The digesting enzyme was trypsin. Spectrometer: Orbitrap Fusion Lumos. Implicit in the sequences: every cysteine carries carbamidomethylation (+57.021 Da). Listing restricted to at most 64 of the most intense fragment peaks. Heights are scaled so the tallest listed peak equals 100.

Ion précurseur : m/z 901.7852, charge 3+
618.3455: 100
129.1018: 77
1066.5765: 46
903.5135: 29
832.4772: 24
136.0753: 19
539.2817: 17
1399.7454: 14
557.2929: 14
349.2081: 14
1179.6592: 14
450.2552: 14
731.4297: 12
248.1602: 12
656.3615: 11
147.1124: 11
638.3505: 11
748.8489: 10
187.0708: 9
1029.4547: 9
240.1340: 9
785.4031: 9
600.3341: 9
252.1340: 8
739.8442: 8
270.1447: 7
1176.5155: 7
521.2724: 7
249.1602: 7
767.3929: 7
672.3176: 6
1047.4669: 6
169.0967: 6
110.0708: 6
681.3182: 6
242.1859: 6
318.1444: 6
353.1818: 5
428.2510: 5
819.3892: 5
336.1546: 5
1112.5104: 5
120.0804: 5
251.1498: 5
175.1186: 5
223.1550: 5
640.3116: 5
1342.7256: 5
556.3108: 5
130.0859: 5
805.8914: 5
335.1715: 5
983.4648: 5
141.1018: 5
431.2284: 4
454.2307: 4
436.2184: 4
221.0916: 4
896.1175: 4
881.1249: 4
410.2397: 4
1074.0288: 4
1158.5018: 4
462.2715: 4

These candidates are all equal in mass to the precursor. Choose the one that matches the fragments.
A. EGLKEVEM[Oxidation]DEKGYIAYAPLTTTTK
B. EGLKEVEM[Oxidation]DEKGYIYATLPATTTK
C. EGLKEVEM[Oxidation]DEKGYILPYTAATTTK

Option: B; peptide: EGLKEVEM[Oxidation]DEKGYIYATLPATTTK.

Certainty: 99%
Fragment matches: [(129.1018, "y1-H2O"), (130.0859, "y1-NH3"), (136.0753, "imm. Y"), (141.1018, "PA-CO internal"), (147.1124, "y1"), (169.0967, "PA internal"), (187.0708, "b2"), (221.0916, "GY internal"), (242.1859, "LK internal"), (248.1602, "y2"), (270.1447, "b5-H2O^2"), (318.1444, "YAT-H2O internal"), (336.1546, "YAT internal"), (349.2081, "y3"), (410.2397, "b4-H2O"), (428.2510, "b4"), (450.2552, "y4"), (462.2715, "KGYI internal"), (539.2817, "b5-H2O"), (557.2929, "b5"), (600.3341, "y6-H2O"), (618.3455, "y6"), (638.3505, "b6-H2O"), (656.3615, "b6"), (681.3182, "b12^2"), (731.4297, "y7"), (767.3929, "b7-H2O"), (785.4031, "b7"), (819.3892, "b14^2"), (832.4772, "y8"), (896.1175, "prec-NH3^3"), (903.5135, "y9"), (983.4648, "b9-CH4SO"), (1029.4547, "b9-H2O"), (1047.4669, "b9"), (1066.5765, "y10"), (1074.0288, "y19^2"), (1112.5104, "b10-CH4SO"), (1158.5018, "b10-H2O"), (1176.5155, "b10"), (1179.6592, "y11"), (1342.7256, "y12"), (1399.7454, "y13")]